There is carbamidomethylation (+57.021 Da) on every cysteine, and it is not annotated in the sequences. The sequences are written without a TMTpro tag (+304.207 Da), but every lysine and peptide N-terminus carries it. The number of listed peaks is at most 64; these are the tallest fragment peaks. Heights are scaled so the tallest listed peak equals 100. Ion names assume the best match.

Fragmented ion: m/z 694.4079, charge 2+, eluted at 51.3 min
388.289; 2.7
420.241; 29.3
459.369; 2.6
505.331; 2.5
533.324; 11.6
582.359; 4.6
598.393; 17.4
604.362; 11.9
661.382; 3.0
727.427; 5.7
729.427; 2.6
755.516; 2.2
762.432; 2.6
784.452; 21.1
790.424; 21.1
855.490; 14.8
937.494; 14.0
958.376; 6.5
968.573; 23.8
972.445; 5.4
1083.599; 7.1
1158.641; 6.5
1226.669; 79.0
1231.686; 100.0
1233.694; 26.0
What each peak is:
- 598.393: y_2 +FK
- 727.427: y_3 +E
- 784.452: y_4 +G
- 855.490: y_5 +A
- 968.573: y_6 +I
- 420.241: b_1 +D
- 533.324: b_2 +I
- 604.362: b_3 +A
- 661.382: b_4 +G
- 790.424: b_5 +E
- 937.494: b_6 +F
- 505.331: a_2
- 762.432: a_5
Putative peptide: DIAGEFK
Confidence: 99%
Modifications: only the fixed ones
Bond coverage: 6 of 6
Protein: Atlastin-3 (ATL3, Q6DD88)
Protein positions: 284-290
Precursor neutral mass: 1386.801 Da
Residues whose order the peaks leave open: none

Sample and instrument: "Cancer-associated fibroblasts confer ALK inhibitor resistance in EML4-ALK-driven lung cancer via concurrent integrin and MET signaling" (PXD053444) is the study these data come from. The sample analysed here came from Homo sapiens. Sample details: run type: fraction series; extract: whole proteome (no phospho-enrichment); tmt channels: vehicle (DMSO) or ALK inhibitor (AL1), monoculture or coculture with fibroblasts, 4 replicates each; fraction: 13. Protease used: trypsin. Data acquired on Q Exactive.